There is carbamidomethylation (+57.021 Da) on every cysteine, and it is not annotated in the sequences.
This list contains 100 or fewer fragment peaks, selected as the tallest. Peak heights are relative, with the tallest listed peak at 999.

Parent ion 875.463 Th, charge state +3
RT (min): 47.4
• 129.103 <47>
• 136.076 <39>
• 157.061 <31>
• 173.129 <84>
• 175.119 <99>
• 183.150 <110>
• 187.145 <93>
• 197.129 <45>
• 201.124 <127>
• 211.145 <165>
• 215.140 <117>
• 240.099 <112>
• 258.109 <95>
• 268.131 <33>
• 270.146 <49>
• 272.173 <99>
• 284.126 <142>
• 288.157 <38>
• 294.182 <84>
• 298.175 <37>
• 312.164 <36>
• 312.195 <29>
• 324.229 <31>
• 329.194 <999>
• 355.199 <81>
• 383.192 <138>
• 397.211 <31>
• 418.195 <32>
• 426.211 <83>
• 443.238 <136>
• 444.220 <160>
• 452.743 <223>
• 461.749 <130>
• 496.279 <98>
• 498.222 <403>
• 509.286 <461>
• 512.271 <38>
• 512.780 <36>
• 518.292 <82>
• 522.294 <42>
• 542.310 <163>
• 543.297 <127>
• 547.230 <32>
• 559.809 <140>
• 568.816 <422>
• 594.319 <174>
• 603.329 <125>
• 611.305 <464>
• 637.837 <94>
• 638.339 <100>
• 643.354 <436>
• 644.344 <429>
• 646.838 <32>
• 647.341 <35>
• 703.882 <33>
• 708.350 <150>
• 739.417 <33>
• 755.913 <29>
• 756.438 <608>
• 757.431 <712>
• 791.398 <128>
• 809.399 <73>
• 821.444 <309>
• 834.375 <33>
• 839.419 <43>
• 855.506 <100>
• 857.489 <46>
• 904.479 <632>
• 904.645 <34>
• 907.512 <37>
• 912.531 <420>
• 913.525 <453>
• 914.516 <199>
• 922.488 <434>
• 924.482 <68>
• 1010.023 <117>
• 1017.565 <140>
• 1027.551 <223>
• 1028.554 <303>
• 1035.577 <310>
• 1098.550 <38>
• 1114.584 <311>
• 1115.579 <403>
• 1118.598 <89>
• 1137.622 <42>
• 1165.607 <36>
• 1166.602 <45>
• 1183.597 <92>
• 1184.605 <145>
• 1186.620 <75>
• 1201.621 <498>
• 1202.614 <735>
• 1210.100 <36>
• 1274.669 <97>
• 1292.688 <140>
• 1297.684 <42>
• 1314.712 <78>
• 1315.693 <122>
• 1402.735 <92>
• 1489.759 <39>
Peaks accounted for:
* 173.129 = int(SL-CO)
* 175.119 = y1
* 183.150 = a2
* 187.145 = int(LT-CO)
* 197.129 = int(LT-H2O)
* 201.124 = int(SL)
* 211.145 = b2
* 215.140 = int(LT)
* 270.146 = int(SSL-H2O)
* 272.173 = y2
* 284.126 = int(PAD)
* 288.157 = int(SSL)
* 294.182 = int(PLT-H2O)
* 312.164 = y3-NH3
* 312.195 = int(PLT)
* 329.194 = y3
* 383.192 = int(PADV)
* 397.211 = b4
* 426.211 = y4-NH3
* 443.238 = y4
* 496.279 = b5
* 498.222 = int(PADVD)
* 542.310 = y5
* 611.305 = b6
* 643.354 = y6
* 739.417 = y7-NH3
* 756.438 = y7
* 821.444 = b8
* 855.506 = y8
* 904.479 = b9-H2O
* 912.531 = y9
* 922.488 = b9
* 1017.565 = b10-H2O
* 1027.551 = y10
* 1035.577 = b10
* 1114.584 = y11
* 1115.579 = y11 iso1
* 1184.605 = y12-NH3
* 1201.621 = y12
* 1292.688 = b13-H2O
* 1297.684 = y13-NH3
* 1314.712 = y13
Candidate sequences:
- IPADVDPLTITSSLSSDGVLTVNGPR - high, 98%
Modified residues: none
Monoisotopic mass: 2623.3705 Da
Explained intensity: 55%
Backbone bonds with an ion: 20 of 25
Protein match: Alpha-crystallin B chain (CRYAB, P02511)
Position in protein: 124-149
Residues the ladder does not order: I1-P2, A3-D4, P7-L8, T11-S13

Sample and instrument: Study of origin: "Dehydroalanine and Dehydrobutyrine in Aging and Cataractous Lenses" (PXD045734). The material is from Homo sapiens. Lens regions homogenized and split into water-soluble, urea-soluble and urea-insoluble fractions; reduced, alkylated, trypsin-digested, STAGE-tip cleaned; nanoLC C18 90-min gradient, Q Exactive Plus, data-dependent HCD MS/MS. Sample conditions: material: lens fiber cells; extract: urea-insoluble fraction. Digestion of the proteins employed trypsin. Precursor fragmentation: HCD.